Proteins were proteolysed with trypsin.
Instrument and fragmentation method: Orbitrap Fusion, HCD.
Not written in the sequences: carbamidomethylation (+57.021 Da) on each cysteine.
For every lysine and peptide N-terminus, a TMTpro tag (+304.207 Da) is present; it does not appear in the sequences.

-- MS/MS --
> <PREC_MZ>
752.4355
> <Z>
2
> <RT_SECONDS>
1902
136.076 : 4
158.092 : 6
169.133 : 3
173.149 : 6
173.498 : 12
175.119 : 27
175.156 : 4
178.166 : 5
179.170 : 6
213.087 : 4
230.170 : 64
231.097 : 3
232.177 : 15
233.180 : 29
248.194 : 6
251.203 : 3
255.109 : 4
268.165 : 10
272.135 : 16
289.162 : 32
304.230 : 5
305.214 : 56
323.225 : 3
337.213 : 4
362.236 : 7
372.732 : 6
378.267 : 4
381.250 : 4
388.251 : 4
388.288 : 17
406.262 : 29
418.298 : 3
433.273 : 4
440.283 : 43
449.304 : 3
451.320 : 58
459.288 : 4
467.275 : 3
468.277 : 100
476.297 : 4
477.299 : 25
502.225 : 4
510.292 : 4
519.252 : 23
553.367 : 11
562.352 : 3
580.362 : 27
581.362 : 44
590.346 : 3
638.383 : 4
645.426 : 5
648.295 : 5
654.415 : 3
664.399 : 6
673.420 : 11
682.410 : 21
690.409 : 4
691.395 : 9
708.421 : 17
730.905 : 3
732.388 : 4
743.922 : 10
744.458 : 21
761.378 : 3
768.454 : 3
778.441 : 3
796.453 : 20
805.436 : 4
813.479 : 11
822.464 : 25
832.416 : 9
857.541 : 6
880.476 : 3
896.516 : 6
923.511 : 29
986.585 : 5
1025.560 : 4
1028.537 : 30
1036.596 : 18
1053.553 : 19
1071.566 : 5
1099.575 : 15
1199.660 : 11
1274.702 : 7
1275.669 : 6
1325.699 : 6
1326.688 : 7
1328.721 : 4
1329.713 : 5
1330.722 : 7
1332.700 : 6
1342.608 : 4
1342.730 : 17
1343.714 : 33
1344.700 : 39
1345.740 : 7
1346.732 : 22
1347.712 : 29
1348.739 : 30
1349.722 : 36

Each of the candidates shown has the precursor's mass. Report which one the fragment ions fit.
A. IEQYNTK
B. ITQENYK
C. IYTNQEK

C

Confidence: 98%
Ion assignments: imm. Y 136.076, tag ion 305.214, b1 418.298, y1 451.320, a2 553.367, y2-H2O 562.352, y2 580.362, b2 581.362, a3 654.415, b3-H2O 664.399, b3 682.410, y3-H2O 690.409, y3-NH3 691.395, y3 708.421, precursor-NH3 2+ 743.922, a4 768.454, b4-H2O 778.441, b4 796.453, y4-NH3 805.436, y4 822.464, y5 923.511, a6 1025.560, b6 1053.553